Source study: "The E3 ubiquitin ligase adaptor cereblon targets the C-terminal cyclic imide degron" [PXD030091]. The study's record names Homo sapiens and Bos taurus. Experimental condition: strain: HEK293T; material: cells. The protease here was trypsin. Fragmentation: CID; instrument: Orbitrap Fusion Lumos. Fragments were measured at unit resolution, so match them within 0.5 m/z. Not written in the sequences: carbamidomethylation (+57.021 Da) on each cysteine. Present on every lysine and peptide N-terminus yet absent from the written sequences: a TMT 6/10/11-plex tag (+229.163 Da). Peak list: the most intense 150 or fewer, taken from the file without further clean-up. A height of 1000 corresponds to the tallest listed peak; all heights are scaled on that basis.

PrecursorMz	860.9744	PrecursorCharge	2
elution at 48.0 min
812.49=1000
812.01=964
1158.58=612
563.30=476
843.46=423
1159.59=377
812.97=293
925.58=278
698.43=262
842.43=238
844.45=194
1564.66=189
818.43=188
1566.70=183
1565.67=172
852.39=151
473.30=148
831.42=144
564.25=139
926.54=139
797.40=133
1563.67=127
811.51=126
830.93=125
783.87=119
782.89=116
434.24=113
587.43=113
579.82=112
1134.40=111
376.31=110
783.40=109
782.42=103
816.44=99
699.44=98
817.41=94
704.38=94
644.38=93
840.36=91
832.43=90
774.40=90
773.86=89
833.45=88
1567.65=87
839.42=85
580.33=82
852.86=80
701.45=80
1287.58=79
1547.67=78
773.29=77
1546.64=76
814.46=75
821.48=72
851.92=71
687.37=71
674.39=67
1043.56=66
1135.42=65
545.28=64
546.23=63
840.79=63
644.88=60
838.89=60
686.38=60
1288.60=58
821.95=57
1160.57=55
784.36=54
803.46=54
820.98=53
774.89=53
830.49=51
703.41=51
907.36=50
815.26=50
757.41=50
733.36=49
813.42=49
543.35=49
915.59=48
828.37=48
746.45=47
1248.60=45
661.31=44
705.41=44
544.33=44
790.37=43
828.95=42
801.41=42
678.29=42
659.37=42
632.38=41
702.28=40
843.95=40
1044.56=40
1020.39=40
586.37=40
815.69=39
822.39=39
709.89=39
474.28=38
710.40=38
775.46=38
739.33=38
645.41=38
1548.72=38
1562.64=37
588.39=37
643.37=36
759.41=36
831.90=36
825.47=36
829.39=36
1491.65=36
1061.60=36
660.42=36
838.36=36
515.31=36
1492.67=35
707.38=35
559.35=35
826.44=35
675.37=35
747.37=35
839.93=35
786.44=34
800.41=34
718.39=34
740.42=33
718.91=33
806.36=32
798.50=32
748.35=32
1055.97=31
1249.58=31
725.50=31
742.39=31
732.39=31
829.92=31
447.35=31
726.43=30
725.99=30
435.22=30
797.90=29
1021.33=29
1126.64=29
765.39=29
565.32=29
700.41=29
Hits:
1. KNLTQDEMQR (99%)
Mods: only the fixed ones; Chemical formula: C66[13C]8H127N19[15N]2O23S; Calculated monoisotopic mass: 1719.9343 Da; Matched intensity: 23%; Cleavages seen: 7 of 9; Source protein: Eukaryotic translation initiation factor 3 subunit A (EIF3A, Q14152); Organism: Homo sapiens
What each peak is: 434.24 -> y(3)+, 563.30 -> y(4)+, 678.29 -> y(5)+, 806.36 -> y(6)+, 907.36 -> y(7)+, 1020.39 -> y(8)+, 1134.40 -> y(9)+, 587.43 -> b(1)+, 701.45 -> b(2)+, 814.46 -> b(3)+, 915.59 -> b(4)+, 1043.56 -> b(5)+, 1158.58 -> b(6)+, 579.82 -> b(6)++, 1287.58 -> b(7)+, 644.38 -> b(7)++, 545.28 -> y(4)-H2O+, 797.40 -> b(3)-NH3+, 435.22 -> y(3)+ isotope, 564.25 -> y(4)+ isotope, 588.39 -> b(1)+ isotope, 702.28 -> b(2)+ isotope, 815.26 -> b(3)+ isotope, 1021.33 -> y(8)+ isotope, 1044.56 -> b(5)+ isotope, 1135.42 -> y(9)+ isotope, 1159.59 -> b(6)+ isotope, 1288.60 -> b(7)+ isotope